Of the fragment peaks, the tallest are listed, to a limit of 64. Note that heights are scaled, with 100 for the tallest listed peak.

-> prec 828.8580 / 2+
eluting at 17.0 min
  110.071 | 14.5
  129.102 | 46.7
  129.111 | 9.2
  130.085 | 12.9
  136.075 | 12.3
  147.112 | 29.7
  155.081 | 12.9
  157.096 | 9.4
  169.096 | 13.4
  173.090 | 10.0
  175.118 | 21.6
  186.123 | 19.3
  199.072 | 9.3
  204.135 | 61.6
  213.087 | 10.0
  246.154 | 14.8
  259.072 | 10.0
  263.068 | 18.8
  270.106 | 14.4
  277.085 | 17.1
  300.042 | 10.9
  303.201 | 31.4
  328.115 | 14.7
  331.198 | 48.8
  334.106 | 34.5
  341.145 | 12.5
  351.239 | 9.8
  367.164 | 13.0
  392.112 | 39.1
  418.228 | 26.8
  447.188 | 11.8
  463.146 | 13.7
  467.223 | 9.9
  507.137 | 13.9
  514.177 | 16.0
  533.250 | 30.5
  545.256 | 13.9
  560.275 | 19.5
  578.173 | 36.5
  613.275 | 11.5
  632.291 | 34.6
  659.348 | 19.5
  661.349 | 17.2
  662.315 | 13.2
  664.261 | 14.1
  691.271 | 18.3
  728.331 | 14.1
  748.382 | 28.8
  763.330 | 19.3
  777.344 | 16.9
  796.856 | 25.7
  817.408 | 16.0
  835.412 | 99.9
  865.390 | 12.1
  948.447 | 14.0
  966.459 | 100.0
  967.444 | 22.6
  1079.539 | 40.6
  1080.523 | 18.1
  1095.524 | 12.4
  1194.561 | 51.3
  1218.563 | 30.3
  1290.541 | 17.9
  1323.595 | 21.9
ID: ADM(ox)EDLMSSKDDVGK
Conf.: 99%
PTMs: oxidation on M3 | Calculated mass: 1655.7019 Da | Matched intensity: 64% | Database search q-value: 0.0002 | From protein: Myosin-10 (Myh10, Q61879) | Taxon: Mus musculus | Precursor neutral mass: 1655.701 Da | Order not shown by the fragments: A1-M3
Fragment ions: 129.102 (y1-H2O); 130.085 (y1-NH3); 147.112 (y1); 157.096 (VG internal); 186.123 (y2-H2O); 204.135 (y2); 259.072 (M(ox)E-H2O internal); 263.068 (DM(ox) internal); 270.106 (b3-CH4SO); 277.085 (M(ox)E internal); 303.201 (y3); 334.106 (b3); 392.112 (DM(ox)E internal); 418.228 (y4); 447.188 (DLMS internal); 463.146 (b4); 507.137 (DM(ox)ED internal); 514.177 (b5-CH4SO); 533.250 (y5); 578.173 (b5); 661.349 (y6); 662.315 (y12(2+)); 691.271 (b6); 748.382 (y7); 796.856 (parent-CH4SO(2+)); 817.408 (y8-H2O); 835.412 (y8); 948.447 (y9-H2O); 966.459 (y9); 1079.539 (y10); 1194.561 (y11); 1323.595 (y12)

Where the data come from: The analysed material came from Mus musculus. Proteolysis was carried out with trypsin. Data were collected with HCD fragmentation on Orbitrap Fusion Lumos.